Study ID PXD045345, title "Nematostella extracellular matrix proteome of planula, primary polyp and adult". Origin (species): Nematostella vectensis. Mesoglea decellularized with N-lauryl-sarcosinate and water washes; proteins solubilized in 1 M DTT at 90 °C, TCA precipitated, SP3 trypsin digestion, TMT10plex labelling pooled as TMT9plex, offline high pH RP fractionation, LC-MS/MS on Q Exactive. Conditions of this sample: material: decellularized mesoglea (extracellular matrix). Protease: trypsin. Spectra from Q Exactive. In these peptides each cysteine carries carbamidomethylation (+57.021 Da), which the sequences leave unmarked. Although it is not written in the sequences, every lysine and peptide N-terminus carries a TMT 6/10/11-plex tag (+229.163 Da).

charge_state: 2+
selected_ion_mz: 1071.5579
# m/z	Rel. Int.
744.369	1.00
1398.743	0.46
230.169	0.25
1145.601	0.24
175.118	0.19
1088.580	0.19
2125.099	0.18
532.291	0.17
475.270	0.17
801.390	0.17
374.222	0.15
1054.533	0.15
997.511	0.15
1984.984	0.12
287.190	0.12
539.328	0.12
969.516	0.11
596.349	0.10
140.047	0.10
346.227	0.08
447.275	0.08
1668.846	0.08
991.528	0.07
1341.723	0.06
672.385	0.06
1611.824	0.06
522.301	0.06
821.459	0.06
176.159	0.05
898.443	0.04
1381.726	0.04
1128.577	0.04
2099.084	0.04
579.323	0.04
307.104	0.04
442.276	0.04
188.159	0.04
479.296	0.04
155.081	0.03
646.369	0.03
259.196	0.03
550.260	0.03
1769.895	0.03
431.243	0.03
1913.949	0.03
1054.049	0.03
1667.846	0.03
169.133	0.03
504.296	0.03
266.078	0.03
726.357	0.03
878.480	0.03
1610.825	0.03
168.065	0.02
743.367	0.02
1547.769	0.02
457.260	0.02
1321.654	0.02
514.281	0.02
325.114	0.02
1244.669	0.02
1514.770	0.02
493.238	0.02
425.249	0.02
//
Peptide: GSTGPDGPVGPP(ox)GPQGPPGLR (probable)
Elemental formula: C90[13C]4H149N26[15N]O30
Mass error: -2.6 ppm
Intensity explained: 81%
Bond coverage: 16 of 20
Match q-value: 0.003
Taxon: Nematostella vectensis
Peaks accounted for: 175.118 [y1], 442.276 [y4], 539.328 [y5], 596.349 [y6], 821.459 [y8], 878.480 [y9], 991.528 [y10], 1088.580 [y11], 1145.601 [y12], 1244.669 [y13], 1341.723 [y14], 1398.743 [y15], 1610.825 [y17], 1667.846 [y18], 287.190 [b1], 374.222 [b2], 475.270 [b3], 532.291 [b4], 744.369 [b6], 801.390 [b7], 898.443 [b8], 997.511 [b9], 1054.533 [b10], 1321.654 [b13], 425.249 [y4-NH3], 522.301 [y5-NH3], 579.323 [y6-NH3], 1128.577 [y12-NH3], 1381.726 [y15-NH3], 457.260 [b3-H2O], 514.281 [b4-H2O], 726.357 [b6-H2O], 259.196 [a1], 346.227 [a2], 447.275 [a3], 504.296 [a4], 969.516 [a9], 155.081 [int. GP], 493.238 [int. PP(ox)GPQ], 550.260 [int. PP(ox)GPQG], 230.169 [tag ion]